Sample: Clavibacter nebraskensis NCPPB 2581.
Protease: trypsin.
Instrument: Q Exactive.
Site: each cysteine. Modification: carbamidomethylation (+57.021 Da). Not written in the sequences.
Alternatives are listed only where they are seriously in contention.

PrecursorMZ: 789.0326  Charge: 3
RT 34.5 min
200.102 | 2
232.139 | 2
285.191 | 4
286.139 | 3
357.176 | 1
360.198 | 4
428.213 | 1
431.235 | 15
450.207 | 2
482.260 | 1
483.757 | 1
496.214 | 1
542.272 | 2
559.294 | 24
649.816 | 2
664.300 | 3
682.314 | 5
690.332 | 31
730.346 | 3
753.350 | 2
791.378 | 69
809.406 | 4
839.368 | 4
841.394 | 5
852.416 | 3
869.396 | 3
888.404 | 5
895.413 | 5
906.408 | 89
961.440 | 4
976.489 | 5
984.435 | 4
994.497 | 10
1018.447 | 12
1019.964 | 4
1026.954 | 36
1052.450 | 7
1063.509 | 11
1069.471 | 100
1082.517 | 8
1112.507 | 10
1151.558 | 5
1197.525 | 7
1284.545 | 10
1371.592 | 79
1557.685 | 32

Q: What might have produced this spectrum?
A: AAGIDVGSHSVSSQYDTMQAQGR
Conf.: 99%

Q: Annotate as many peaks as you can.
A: 200.102: b3 | 232.139: y2 | 286.139: internal-GID | 357.176: internal-AGID | 360.198: y3 | 428.213: b5 | 431.235: y4 | 542.272: y5-NH3 | 559.294: y5 | 690.332: y6 | 730.346: b15++ | 791.378: y7 | 839.368: y15-NH3++ | 888.404: y8-H2O | 895.413: b10 | 906.408: y8 | 976.489: b11-H2O | 994.497: b11 | 1018.447: y19-NH3++ | 1026.954: y19++ | 1052.450: y9-NH3 | 1063.509: b12-H2O | 1069.471: y9 | 1197.525: y10 | 1284.545: y11 | 1371.592: y12 | 1557.685: y14

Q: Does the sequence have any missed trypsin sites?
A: Count: 0.

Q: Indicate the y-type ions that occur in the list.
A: y2, y3, y4, y5, y6, y7, y8, y9, y10, y11, y12, y14 and y19.

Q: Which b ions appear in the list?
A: b3, b5, b10, b11 and b15.